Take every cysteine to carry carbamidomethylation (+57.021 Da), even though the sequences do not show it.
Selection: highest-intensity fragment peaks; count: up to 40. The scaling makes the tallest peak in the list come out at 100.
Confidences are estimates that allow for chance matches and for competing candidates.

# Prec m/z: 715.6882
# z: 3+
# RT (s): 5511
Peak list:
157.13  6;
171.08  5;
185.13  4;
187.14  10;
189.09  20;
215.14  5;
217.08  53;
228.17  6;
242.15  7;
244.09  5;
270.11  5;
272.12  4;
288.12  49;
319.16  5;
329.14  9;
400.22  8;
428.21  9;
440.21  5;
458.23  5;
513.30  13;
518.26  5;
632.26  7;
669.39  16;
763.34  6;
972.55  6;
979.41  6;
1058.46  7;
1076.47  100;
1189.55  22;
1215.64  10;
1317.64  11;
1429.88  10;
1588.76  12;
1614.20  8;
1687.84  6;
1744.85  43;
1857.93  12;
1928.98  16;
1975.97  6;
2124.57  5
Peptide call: SEALGVGDVKLPSEMNAQGDK - 0.99
Modifications: none; Elemental formula: C89H149N25O34S; Matched intensity: 79%; Order not fixed by the main ion series: S1-E2, G7-V9, S13-E14, M15-N16, A17-Q18, G19-K21
Fragment ions:
| m/z | ion |
|---|---|
| 319.16 | y3 |
| 518.26 | y5 |
| 763.34 | y7 |
| 979.41 | y9 |
| 1076.47 | y10 |
| 1189.55 | y11 |
| 1317.64 | y12 |
| 1588.76 | y15 |
| 1687.84 | y16 |
| 1744.85 | y17 |
| 1857.93 | y18 |
| 1928.98 | y19 |
| 217.08 | b2 |
| 288.12 | b3 |
| 458.23 | b5 |
| 1058.46 | y10-18 |
| 270.11 | b3-18 |
| 440.21 | b5-18 |
| 189.09 | a2 |
| 157.13 | internal-AL-28 |
| 185.13 | internal-AL |
| 228.17 | internal-VK |
| 242.15 | internal-ALG |
| 272.12 | internal-VGD |
| 329.14 | internal-GVGD |
| 400.22 | internal-GDVK |

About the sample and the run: Sample organism: Rattus norvegicus. The proteins underwent trypsin digestion. Acquisition was done on Q Exactive.